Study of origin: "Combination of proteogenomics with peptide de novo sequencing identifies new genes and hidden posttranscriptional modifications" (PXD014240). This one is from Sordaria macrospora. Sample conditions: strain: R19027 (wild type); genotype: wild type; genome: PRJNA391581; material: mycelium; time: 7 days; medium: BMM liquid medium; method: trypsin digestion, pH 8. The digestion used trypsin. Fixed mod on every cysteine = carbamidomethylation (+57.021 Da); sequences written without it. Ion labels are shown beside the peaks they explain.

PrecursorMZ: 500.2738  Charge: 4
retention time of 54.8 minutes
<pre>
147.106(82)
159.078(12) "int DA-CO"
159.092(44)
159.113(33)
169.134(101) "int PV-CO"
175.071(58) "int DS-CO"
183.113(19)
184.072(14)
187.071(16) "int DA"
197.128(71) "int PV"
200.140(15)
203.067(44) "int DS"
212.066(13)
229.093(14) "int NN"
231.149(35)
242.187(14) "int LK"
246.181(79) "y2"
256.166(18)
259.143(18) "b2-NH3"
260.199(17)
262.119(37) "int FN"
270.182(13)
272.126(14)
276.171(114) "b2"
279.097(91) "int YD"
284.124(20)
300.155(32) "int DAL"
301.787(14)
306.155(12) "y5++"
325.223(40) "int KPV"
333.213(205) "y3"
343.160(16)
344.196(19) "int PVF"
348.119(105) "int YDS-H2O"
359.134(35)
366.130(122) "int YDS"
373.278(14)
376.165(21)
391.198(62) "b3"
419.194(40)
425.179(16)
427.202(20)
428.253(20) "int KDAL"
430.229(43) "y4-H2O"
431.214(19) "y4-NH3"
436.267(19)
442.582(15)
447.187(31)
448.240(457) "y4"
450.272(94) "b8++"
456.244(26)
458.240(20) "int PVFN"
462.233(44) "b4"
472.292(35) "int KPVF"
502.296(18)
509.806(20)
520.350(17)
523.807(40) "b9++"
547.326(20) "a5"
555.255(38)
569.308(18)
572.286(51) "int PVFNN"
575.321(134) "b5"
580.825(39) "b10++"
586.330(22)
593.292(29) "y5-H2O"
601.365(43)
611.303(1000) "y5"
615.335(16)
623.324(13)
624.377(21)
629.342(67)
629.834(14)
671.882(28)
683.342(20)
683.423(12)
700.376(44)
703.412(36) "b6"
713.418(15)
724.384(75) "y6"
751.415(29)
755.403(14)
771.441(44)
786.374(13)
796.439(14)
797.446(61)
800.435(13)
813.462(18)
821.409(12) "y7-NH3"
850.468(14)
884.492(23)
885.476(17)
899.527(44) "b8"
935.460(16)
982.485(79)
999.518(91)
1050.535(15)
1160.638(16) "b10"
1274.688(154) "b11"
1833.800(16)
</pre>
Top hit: FKDALKPVFNNLYDSVK
Match probability: 99%
Alternatives: none close
Modified residues: none | Molecular formula: C94H144N22O26 | Precursor error: +1.9 ppm | Bond coverage: 13 of 16 | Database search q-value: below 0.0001 | Taxon: Sordaria macrospora | Neutral mass: 1997.066 Da